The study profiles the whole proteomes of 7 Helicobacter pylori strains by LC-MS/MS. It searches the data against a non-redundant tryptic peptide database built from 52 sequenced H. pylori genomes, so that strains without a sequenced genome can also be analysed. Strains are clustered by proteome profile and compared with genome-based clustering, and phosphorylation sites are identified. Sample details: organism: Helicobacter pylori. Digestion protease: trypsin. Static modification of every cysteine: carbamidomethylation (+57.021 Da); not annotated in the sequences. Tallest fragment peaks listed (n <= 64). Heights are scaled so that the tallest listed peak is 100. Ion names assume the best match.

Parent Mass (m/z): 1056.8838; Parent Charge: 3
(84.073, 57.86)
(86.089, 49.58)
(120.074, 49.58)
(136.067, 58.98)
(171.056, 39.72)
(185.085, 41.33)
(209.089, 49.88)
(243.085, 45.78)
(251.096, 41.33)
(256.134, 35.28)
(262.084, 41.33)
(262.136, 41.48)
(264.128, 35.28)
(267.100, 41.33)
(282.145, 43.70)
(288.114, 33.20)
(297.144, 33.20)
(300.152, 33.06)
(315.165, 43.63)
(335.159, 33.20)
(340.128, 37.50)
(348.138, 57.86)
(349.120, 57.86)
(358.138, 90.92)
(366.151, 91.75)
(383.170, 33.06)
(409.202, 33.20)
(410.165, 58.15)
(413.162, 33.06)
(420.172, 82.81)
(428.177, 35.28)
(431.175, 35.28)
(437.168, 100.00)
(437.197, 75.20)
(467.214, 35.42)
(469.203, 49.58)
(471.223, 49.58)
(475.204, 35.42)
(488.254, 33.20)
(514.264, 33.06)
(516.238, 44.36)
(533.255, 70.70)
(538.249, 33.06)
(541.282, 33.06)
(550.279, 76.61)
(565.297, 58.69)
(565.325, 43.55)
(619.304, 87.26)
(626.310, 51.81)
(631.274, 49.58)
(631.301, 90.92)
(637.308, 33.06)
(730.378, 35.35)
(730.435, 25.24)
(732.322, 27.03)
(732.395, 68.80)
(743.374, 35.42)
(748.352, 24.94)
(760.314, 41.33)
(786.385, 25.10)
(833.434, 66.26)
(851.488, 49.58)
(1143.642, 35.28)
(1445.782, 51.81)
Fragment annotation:
- int(PSA), 256.134
- int(PPS), 282.145
- int(NEN-H2O), 340.128
- b3-H2O, 348.138
- b3-NH3, 349.120
- int(NEN), 358.138
- b3, 366.151
- a4, 409.202
- b4-NH3, 420.172
- int(SAYD), 437.168
- b4, 437.197
- int(INEN), 471.223
- b10-H2O++, 514.264
- b5-NH3, 533.255
- b5, 550.279
- y10++, 565.325
- b6-H2O, 619.304
- b6, 637.308
- y6, 730.435
- b14-H2O++, 732.322
- b7-H2O, 732.395
- b8-H2O, 833.434
- y13, 1445.782
Match: NNHAISLTPPSAYDEIGQMQASINENILK (90%)
Mods: none
Elemental formula: C136H218N38O47S
Theoretical neutral mass: 3167.5557 Da
Share of listed intensity explained: 44%
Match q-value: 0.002
Order taken from the database: N1-H3, L7-I16, G17-M19, Q20-I23, N24-K29